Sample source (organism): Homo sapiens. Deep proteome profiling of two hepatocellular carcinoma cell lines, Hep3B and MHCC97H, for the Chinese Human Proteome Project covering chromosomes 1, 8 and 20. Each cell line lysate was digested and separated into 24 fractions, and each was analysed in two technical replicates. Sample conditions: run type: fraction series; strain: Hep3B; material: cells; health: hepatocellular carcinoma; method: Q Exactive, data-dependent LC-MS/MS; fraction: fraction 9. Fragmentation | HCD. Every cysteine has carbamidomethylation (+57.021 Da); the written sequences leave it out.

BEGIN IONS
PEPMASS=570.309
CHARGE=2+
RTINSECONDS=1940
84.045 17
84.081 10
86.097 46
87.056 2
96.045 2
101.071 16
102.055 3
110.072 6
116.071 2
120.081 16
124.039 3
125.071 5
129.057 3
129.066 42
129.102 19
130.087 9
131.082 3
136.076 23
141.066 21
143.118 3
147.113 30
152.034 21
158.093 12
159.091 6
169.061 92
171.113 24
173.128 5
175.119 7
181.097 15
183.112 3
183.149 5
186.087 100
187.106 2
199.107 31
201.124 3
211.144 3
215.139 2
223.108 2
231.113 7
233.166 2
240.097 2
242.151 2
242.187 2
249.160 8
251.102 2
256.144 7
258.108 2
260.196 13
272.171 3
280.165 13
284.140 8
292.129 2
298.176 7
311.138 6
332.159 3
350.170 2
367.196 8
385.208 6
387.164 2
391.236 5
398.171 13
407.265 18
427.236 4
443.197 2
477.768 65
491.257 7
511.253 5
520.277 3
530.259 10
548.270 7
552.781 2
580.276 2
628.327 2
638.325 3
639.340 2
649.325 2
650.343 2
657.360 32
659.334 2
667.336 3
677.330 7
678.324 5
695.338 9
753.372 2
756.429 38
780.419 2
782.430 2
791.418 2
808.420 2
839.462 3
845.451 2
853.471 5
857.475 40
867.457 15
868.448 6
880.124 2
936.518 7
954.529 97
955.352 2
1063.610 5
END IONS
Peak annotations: 84.045 (imm(Q-NH3)); 84.081 (imm(K-NH3)); 86.097 (imm(L/I)); 101.071 (imm(Q)); 120.081 (imm(F)); 129.102 (y1-H2O); 130.087 (y1-NH3); 136.076 (imm(Y)); 147.113 (y1); 158.093 (a2); 169.061 (b2-NH3); 171.113 (internal-PT-CO); 173.128 (internal-TV-CO); 181.097 (internal-PT-H2O); 183.112 (internal-TV-H2O); 186.087 (b2); 187.106 (internal-VS); 199.107 (internal-PT); 201.124 (internal-TV); 223.108 (internal-SY-CO); 242.187 (y2-H2O); 251.102 (internal-SY); 260.196 (y2); 280.165 (internal-PTV-H2O); 298.176 (internal-PTV); 311.138 (internal-YF); 332.159 (internal-VSY-H2O); 350.170 (internal-VSY); 385.208 (internal-PTVS); 398.171 (internal-SYF); 407.265 (y3); 477.768 (y8^2); 511.253 (internal-SYFL); 548.270 (internal-PTVSY); 657.360 (y5); 695.338 (internal-PTVSYF); 756.429 (y6); 839.462 (y7-H2O); 857.475 (y7); 936.518 (y8-H2O); 954.529 (y8)
Peptide: GQPTVSYFLK - secure
Chemical formula: C54H82N12O15
Backbone bonds with an ion: 7 of 9
Source protein: Large ribosomal subunit protein uL11m (MRPL11, Q9Y3B7)